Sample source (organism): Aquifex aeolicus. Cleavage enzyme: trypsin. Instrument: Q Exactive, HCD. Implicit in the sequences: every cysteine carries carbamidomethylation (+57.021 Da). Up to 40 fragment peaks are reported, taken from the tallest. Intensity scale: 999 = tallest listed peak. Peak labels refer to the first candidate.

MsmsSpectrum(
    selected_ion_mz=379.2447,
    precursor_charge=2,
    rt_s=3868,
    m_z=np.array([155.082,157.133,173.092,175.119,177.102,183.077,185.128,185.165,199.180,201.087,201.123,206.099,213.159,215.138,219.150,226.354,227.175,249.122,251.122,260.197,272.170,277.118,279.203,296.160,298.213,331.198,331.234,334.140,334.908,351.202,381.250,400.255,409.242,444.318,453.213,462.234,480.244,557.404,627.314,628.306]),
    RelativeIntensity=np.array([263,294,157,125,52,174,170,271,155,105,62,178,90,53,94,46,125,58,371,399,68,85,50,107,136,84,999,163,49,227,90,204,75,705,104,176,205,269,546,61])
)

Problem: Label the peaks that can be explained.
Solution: 260.197 y2 +IK; 331.234 y3 +A; 444.318 y4 +L; 557.404 y5 +L; 279.203 y5 2+; 201.087 b2 +EA; 183.077 b2-H2O; 296.160 b3-H2O; 409.242 b4-H2O; 173.092 a2; 298.213 internal ALL

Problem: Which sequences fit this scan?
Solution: EALLAIK - 90%

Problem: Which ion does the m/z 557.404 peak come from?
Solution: mz=557.404; ion=y5; description=the last 5 residues (LLAIK), charge 1+